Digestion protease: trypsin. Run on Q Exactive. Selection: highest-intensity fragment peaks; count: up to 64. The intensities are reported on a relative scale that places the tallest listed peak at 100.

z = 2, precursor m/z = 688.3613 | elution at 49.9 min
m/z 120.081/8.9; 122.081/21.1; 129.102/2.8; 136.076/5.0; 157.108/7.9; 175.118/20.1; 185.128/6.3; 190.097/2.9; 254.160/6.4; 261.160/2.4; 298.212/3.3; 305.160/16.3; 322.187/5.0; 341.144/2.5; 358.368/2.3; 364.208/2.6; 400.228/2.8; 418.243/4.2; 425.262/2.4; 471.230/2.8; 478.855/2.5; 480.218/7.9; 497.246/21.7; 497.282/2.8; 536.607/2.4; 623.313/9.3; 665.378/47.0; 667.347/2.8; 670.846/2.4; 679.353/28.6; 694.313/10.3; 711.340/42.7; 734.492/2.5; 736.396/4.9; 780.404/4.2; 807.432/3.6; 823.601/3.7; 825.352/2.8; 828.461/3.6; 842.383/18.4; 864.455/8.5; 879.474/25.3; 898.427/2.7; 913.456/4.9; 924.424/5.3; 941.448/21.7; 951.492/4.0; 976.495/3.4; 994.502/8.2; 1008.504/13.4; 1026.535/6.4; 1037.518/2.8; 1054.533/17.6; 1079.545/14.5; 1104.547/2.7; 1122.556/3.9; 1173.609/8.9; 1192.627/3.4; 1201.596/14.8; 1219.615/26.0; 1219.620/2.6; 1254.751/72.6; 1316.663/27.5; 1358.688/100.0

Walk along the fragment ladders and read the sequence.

Precursor (2+) at m/z 688.3613: neutral mass 1374.708 Da.

y ions: C-terminus first, starting mass water plus a proton (19.018):
y1 175.118: +156.100 = R
y2 322.187: +147.069 = F
y(n) 665.378: +343.191 = a stretch of undetermined residues
y(n) 780.404: +115.026 = D
y(n) 879.474: +99.070 = V
y(n) 994.502: +115.028 = D
y(n) 1122.556: +128.054 = Q
y(n) 1219.615: +97.059 = P
From the last y ion to the intact peptide (MH+): 156.10 = R

From the N-terminus, the b series, with one proton (1.007) as its origin:
b2 254.160: +253.153 = maybe P + R; order not shown
b4 497.246: +243.086 = maybe D + Q, or E + N, or G + W; order not shown
b6 711.340: +214.094 = maybe D + V; order not shown
b7 842.383: +131.043 = M
b8 941.448: +99.065 = V
b9 1054.533: +113.085 = L/I
b10 1201.596: +147.063 = F
The last b ion falls 156.11 short of MH+ minus water, which corresponds to R

We match the spectrum to RPQDVDMVIFR, calculated mass 1374.708 Da. Caveat: nothing in these steps tells L from I.

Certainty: almost certain
Assigned peaks:
| m/z | ion |
|---|---|
| 175.118 | y1 |
| 322.187 | y2 |
| 665.378 | y5 |
| 780.404 | y6 |
| 879.474 | y7 |
| 994.502 | y8 |
| 1122.556 | y9 |
| 1219.615 | y10 |
| 254.160 | b2 |
| 497.246 | b4 |
| 711.340 | b6 |
| 842.383 | b7 |
| 941.448 | b8 |
| 471.230 | b8 2+ |
| 1054.533 | b9 |
| 1201.596 | b10 |
| 157.108 | y1-H2O |
| 305.160 | y2-NH3 |
| 418.243 | y3-NH3 |
| 976.495 | y8-H2O |
| 1104.547 | y9-H2O |
| 364.208 | b3-H2O |
| 480.218 | b4-NH3 |
| 694.313 | b6-NH3 |
| 825.352 | b7-NH3 |
| 924.424 | b8-NH3 |
| 913.456 | a8 |
| 1026.535 | a9 |
| 1173.609 | a10 |
| 679.353 | precursor-H2O 2+ |
| 261.160 | int IF |
| 341.144 | int PQD |
| 120.081 | imm(F) |